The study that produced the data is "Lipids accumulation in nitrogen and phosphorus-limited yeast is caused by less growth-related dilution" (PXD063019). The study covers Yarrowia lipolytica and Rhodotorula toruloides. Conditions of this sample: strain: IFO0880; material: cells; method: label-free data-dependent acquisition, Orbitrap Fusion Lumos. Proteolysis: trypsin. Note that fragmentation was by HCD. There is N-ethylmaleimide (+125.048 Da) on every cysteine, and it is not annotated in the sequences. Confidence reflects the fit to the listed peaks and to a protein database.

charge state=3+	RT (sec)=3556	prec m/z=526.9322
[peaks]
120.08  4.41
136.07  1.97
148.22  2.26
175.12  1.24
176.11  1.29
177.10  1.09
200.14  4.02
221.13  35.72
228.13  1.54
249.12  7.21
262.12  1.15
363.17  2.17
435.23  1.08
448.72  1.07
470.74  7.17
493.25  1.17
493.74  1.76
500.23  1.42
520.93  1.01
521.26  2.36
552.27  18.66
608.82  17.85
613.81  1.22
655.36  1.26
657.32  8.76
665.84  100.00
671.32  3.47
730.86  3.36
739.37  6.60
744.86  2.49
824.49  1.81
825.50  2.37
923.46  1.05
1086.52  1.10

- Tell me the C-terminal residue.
  R, that is, arginine.

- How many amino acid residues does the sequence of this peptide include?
  The peptide has 12 residues.

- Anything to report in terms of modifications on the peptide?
  No modification to report.

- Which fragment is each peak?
    175.12 y1
  500.23 y3
  435.23 y6++
  470.74 y7++
  552.27 y8++
  608.82 y9++
  665.84 y10++
  739.37 y11++
  493.25 y11+++
  249.12 b2
  363.17 b3
  923.46 b8
  1086.52 y8-NH3
  657.32 y10-NH3++
  730.86 y11-NH3++
  221.13 a2
  520.93 precursor-H2O+++
  521.26 precursor-NH3+++
  200.14 int. NL-CO
  228.13 int. NL
  262.12 int. FN
  120.08 immonium F
  136.07 immonium Y

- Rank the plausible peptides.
  TFNLYANVRPCR
Match probability: 99%